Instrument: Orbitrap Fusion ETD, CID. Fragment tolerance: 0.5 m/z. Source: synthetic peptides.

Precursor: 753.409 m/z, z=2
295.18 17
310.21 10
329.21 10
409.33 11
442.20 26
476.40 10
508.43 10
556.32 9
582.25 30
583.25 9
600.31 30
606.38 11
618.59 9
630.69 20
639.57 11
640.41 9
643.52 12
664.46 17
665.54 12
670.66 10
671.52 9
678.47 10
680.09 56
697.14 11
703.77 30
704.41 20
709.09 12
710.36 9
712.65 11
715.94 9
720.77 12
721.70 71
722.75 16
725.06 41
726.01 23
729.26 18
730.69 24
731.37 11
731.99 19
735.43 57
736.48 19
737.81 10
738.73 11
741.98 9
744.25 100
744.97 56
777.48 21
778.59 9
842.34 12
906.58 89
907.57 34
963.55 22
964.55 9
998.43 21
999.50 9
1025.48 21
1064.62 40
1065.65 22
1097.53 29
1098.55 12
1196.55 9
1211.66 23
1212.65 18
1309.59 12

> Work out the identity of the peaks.
295.18 = y2, 310.21 = b3, 409.33 = b4, 442.20 = y3, 508.43 = b5, 600.31 = y5, 664.46 = b6, 680.09 = b12^2+, 703.77 = y12^2+, 729.26 = y6, 744.25 = p-18^2+, 777.48 = b7, 778.59 = b7 M+1, 842.34 = y7, 906.58 = b8, 907.57 = b8 M+1, 963.55 = b9, 964.55 = b9 M+1, 998.43 = y8, 999.50 = y8 M+1, 1064.62 = b10, 1065.65 = b10 M+1, 1097.53 = y9, 1098.55 = y9 M+1, 1196.55 = y10, 1211.66 = b11, 1212.65 = b11 M+1, 1309.59 = y11

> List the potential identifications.
VPLVVRLEGTFM(ox)E
Probability: 0.99